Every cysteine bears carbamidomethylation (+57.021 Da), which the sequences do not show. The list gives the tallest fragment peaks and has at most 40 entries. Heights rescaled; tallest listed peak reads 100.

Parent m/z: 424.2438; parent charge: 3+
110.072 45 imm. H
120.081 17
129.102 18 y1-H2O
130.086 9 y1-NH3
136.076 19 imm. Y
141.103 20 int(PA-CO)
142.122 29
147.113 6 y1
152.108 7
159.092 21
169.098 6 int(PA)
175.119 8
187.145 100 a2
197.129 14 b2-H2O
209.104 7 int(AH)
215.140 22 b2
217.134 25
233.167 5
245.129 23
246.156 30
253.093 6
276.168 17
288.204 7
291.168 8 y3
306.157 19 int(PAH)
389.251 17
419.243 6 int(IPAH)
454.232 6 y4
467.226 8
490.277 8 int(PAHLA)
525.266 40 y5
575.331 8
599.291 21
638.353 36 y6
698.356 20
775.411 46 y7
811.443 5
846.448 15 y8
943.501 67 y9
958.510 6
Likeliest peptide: LTIPAHLAYGSK 99%
Explained intensity: 65%; Cleavages seen: 9 of 11; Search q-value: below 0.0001

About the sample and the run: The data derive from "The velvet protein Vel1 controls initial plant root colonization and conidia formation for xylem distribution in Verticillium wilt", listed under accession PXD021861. Species of origin: Verticillium dahliae JR2. The sample: strain: JR2; material: mycelium; medium: potato dextrose medium; time: 72 h growth; extract: GFP-Trap affinity pull-down. Enzyme: trypsin. The instrument was Q Exactive HF. The peak lists were processed by MaxQuant, which moves fragments of known charge to their 1+ m/z.